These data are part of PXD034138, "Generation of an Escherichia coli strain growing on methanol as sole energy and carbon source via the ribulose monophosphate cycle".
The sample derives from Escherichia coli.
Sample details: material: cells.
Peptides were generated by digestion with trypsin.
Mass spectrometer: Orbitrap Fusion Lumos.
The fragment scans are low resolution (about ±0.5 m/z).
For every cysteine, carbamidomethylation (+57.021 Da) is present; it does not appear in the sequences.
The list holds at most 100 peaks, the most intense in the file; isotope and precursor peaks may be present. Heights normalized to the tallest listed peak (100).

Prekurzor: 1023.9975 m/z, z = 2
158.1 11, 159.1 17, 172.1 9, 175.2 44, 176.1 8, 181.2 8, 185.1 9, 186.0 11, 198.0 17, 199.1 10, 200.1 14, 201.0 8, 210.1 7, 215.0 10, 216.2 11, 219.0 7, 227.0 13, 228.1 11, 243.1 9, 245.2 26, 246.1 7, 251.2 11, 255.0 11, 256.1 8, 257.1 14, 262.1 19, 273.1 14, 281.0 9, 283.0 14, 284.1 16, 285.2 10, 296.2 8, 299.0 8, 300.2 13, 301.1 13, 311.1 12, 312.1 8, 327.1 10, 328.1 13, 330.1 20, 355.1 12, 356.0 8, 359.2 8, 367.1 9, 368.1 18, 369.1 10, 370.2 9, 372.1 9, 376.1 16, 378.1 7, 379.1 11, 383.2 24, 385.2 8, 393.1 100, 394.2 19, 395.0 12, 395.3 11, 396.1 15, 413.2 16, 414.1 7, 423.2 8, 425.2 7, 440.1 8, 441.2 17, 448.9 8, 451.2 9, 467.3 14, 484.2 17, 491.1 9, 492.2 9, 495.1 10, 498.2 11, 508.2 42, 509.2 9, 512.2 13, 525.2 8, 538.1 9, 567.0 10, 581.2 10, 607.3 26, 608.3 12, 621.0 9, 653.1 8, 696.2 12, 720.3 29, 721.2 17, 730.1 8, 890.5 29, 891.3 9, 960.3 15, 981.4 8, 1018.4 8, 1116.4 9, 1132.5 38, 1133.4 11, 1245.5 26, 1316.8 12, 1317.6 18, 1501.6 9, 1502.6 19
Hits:
1) GGGTGTN[Deamidated]GQALNQGIIVDMSR (confidence 0.70)
2) GGGTGTNGQALN[Deamidated]QGIIVDMSR (confidence 0.10)
3) GGGTGTNGQ[Deamidated]ALNQGIIVDMSR (confidence 0.05)
These differ only in where the modification sits.
Species: Escherichia coli | Neutral mass: 2045.980 Da
Fragment assignments (top candidate): 158.1 [y1-NH3+]; 172.1 [b3+]; 175.2 [y1+]; 245.2 [a4+ or y2-NH3+]; 255.0 [b4-H2O+]; 262.1 [y2+]; 273.1 [b4+]; 330.1 [b5+]; 376.1 [y3-NH3+]; 393.1 [y3+]; 394.2 [y3+ iso1]; 413.2 [b6-H2O+]; 508.2 [y4+]; 509.2 [y4+ iso1]; 567.0 [y10++]; 607.3 [y5+]; 608.3 [y5+ iso1]; 720.3 [y6+]; 721.2 [y6+ iso1]; 890.5 [y8+]; 891.3 [y8+ iso1]; 1018.4 [y9+]; 1132.5 [y10+]; 1133.4 [y10+ iso1]; 1245.5 [y11+]; 1316.8 [y12+]; 1501.6 [y14+]